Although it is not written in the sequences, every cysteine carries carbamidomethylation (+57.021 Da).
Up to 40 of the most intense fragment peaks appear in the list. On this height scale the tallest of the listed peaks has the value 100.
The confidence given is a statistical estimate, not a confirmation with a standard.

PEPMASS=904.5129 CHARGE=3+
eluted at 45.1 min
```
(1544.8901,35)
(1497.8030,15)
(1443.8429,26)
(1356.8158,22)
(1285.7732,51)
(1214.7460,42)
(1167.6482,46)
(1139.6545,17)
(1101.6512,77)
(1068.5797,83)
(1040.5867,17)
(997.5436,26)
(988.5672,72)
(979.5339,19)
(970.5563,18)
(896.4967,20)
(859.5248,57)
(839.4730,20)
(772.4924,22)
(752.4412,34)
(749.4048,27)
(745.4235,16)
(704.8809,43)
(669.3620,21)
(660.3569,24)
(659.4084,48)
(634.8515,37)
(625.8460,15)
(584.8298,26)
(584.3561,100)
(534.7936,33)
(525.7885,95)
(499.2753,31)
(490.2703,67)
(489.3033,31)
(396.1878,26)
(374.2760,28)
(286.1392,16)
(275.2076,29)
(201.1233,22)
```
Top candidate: RVSLGAPASGTAVTSAALLESLGIDVKK (high, 99%)
Mods: none
Protein match: Immunogenic protein (VSAL_I1229, B6EJP9)
Species: Aliivibrio salmonicida
Neutral mass: 2710.517 Da
Marked peaks: internal-SL = 201.1233; y2 = 275.2076; internal-GID = 286.1392; y3 = 374.2760; y4 = 489.3033; b11-H2O²⁺ = 490.2703; b11²⁺ = 499.2753; b12-H2O²⁺ = 525.7885; b12²⁺ = 534.7936; b6 = 584.3561; b14-H2O²⁺ = 625.8460; b14²⁺ = 634.8515; y6 = 659.4084; b15-H2O²⁺ = 669.3620; b16-H2O²⁺ = 704.8809; b17²⁺ = 749.4048; b8 = 752.4412; y7 = 772.4924; b9 = 839.4730; y8 = 859.5248; b10 = 896.4967; y9-H2O = 970.5563; b11-H2O = 979.5339; y9 = 988.5672; b11 = 997.5436; a12 = 1040.5867; b12 = 1068.5797; y10 = 1101.6512; a13 = 1139.6545; b13 = 1167.6482; y11 = 1214.7460; y12 = 1285.7732; y13 = 1356.8158; y14 = 1443.8429; b17 = 1497.8030; y15 = 1544.8901

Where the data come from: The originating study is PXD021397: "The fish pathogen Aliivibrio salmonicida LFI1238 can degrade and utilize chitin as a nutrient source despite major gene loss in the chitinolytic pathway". Species of origin: Aliivibrio salmonicida LFI1238. Sample conditions: strain: LFI1238; medium: minimal medium with 1% beta-chitin as sole carbon source; time: mid-exponential phase. Proteins were proteolysed with trypsin. How were the spectra acquired? On Q Exactive, using HCD.